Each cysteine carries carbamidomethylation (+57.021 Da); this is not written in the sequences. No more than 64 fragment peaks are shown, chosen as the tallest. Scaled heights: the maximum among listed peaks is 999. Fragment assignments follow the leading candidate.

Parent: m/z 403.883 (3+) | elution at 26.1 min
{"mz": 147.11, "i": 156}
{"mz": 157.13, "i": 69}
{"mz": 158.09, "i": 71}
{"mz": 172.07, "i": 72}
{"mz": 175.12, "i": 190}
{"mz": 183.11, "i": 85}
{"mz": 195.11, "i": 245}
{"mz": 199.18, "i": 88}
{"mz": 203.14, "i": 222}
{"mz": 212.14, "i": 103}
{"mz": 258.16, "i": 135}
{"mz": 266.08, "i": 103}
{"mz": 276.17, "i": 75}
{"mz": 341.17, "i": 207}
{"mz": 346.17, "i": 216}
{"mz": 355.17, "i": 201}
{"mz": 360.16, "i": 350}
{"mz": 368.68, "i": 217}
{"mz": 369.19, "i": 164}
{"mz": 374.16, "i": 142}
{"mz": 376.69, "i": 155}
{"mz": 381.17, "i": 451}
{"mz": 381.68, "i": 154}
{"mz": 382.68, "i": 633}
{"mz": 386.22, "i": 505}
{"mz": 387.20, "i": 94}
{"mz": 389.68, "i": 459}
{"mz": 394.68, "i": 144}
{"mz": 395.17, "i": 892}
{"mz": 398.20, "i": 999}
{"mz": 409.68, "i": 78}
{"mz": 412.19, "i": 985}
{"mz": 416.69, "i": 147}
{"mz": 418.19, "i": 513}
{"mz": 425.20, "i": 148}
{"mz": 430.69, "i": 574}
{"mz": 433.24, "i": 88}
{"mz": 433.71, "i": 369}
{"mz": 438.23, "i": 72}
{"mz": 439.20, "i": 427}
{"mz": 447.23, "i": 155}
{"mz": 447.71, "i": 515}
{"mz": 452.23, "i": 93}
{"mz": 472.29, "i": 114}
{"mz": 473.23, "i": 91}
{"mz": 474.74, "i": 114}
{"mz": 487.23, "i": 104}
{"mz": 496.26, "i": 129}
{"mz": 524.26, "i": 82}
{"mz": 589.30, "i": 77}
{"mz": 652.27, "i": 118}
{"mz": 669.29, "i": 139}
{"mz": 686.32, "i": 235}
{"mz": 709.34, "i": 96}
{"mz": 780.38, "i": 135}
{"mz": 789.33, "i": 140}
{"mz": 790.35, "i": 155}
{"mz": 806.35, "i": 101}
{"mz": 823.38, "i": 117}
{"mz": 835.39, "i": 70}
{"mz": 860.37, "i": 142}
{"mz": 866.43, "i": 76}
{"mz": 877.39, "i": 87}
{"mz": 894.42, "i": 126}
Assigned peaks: y2 (203.14), b2 (172.07), b6 (686.32), b7 (823.38), b7^2 (412.19), b8 (894.42), b8^2 (447.71), b6-NH3 (669.29), b7-NH3 (806.35), b8-NH3 (877.39), b8-NH3^2 (439.20), a8 (866.43), internal-TRE-H2O (369.19), internal-QTR (386.22), internal-TRE (387.20), internal-TREH (524.26)
Sequence: NGQTREHALLA
P(correct): 98%
Theoretical neutral mass: 1208.6262 Da; Backbone bonds with an ion: 5 of 10; Observed mass: 1208.627 Da; Specificity: one end was not made by the enzyme; Order not shown by the fragments: N1-G2, Q3-E6, L10-A11

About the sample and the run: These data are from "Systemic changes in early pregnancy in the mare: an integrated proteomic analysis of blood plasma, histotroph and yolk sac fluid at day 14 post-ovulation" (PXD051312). The analysed material came from Equus caballus. Proteolysis: trypsin. Fragmentation used: HCD.